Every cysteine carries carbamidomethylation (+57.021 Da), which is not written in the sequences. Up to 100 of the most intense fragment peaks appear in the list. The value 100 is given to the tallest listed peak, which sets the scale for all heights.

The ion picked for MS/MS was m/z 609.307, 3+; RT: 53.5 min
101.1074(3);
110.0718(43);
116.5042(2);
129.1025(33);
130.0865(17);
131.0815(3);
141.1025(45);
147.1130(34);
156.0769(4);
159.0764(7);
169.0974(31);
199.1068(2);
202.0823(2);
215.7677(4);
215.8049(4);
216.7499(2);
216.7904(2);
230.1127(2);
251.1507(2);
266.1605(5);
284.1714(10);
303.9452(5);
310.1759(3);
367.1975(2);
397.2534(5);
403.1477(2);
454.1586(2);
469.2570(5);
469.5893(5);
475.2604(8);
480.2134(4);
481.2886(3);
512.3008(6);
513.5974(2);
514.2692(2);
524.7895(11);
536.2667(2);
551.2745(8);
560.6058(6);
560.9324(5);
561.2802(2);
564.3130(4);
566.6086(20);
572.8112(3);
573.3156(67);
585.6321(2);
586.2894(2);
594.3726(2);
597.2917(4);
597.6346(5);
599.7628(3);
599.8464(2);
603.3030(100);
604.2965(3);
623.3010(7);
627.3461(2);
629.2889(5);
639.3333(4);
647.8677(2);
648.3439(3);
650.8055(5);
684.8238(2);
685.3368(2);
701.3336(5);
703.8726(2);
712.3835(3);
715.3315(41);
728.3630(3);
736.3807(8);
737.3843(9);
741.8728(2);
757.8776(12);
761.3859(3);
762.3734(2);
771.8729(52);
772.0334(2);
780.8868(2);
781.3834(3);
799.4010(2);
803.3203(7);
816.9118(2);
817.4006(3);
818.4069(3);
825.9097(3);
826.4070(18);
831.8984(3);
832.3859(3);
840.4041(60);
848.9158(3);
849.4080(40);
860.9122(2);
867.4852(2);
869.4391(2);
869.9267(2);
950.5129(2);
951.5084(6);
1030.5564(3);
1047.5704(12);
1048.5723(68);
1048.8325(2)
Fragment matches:
147.1130	y1 +K
284.1714	y2 +H
397.2534	y3 +L
867.4852	y7
512.3008	y8^2+ +R
647.8677	y10^2+ +RD
712.3835	y11^2+ +E
159.0764	b2 +AS
403.1477	b4 +ED
803.3203	b7 +ERD
480.2134	b8^2+ +R
586.2894	b10^2+ +VL
650.8055	b11^2+ +E
715.3315	b12^2+ +E
771.8729	b13^2+ +L
840.4041	b14^2+ +H
129.1025	y1-H2O
130.0865	y1-NH3
266.1605	y2-H2O
703.8726	y11-NH3^2+
761.3859	y12-NH3^2+
825.9097	y13-NH3^2+
831.8984	b14-NH3^2+
131.0815	a2
603.3030	prec-H2O^3+
251.1507	internal LH
101.1074	Imm-K
110.0718	Imm-H
Plausible peptides:
- ASEDERDRVLEELHK	0.99
Modified residues: none
Formula: C75H124N24O29
Calculated monoisotopic mass: 1824.8966 Da
Share of listed intensity explained: 46%
Backbone bonds with an ion: 10 of 14
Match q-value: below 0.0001
Protein match: Tropomyosin 1, alpha (Tpm1, F8WID5)
Position in protein: 52-66
Precursor neutral mass: 1824.899 Da
Stretches of unproven order: A1-S2, E3-D4, R6-D7, V9-L10
Further peaks fit a co-eluting peptide: APPTLLSTSSGGK/2 at m/z 608.34, with b2 169.0974, b4 367.1975, y6 536.2667, y7 623.3010, y8 736.3807, y10 950.5129, y11 1047.5704

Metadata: The origin of the sample is Mus musculus. Conditions of this sample: genotype: wild type; health: healthy. The proteins underwent trypsin digestion. Spectra were recorded on Q Exactive HF-X using HCD fragmentation.